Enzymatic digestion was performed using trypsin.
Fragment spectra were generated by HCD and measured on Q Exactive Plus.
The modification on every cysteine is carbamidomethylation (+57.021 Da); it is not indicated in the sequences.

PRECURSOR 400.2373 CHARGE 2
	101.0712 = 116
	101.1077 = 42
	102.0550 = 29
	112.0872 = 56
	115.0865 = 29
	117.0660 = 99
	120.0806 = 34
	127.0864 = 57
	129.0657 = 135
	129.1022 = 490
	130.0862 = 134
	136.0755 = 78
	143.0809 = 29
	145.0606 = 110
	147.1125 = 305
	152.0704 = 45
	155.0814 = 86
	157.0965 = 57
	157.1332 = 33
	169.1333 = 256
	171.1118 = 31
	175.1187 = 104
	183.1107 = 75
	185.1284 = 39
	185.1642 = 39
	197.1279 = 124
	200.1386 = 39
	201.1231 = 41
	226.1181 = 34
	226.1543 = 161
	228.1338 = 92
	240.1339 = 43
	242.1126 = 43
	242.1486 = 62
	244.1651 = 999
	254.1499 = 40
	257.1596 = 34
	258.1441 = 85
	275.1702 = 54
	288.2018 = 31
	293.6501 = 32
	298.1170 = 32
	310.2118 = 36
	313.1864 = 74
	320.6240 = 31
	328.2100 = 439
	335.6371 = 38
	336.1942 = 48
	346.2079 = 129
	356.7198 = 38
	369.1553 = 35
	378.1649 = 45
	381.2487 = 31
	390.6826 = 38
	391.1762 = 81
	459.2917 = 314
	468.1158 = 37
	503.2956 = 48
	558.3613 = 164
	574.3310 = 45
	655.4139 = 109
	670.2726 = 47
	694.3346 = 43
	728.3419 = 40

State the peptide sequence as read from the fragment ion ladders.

For the precursor at m/z 400.2373 in charge state 2+, the neutral mass is 798.460 Da.

y-ion series, C-terminus onward, starting at 19.018 (water plus a proton):
y1 147.1125: +128.0947 = K
y2 275.1702: +128.0577 = Q
y3 346.2079: +71.0377 = A
y4 459.2917: +113.0838 = L/I
y5 558.3613: +99.0696 = V
y6 655.4139: +97.0526 = P
Going from the last y ion to the whole peptide (MH+): 144.05 = a gap that fits G + S (order open)

b ladder as read from the N-terminus, with a proton (1.007) as the base:
b2 145.0606: +144.0533 = a gap that fits G + S (order open)
b3 242.1126: +97.0520 = P

These singly charged ions give only part of the sequence: (144.0533 Da)PVLAQK. Each L may be isoleucine.

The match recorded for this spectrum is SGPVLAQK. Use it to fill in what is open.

SG weighs 144.053, for the gap of 144.0533.
Whole peptide: calculated 798.460 Da, measured 798.460.

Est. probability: 99%
Annotated peaks:
101.0712 → immonium Q
101.1077 → immonium K
117.0660 → a2
129.1022 → y1-H2O
130.0862 → y1-NH3
145.0606 → b2
147.1125 → y1
242.1126 → b3
254.1499 → int(GPV)
257.1596 → y2-H2O
258.1441 → y2-NH3
275.1702 → y2
310.2118 → int(PVL)
313.1864 → int(LAQ)
328.2100 → y6(2+)
346.2079 → y3
356.7198 → y7(2+)
381.2487 → int(PVLA)
459.2917 → y4
558.3613 → y5
655.4139 → y6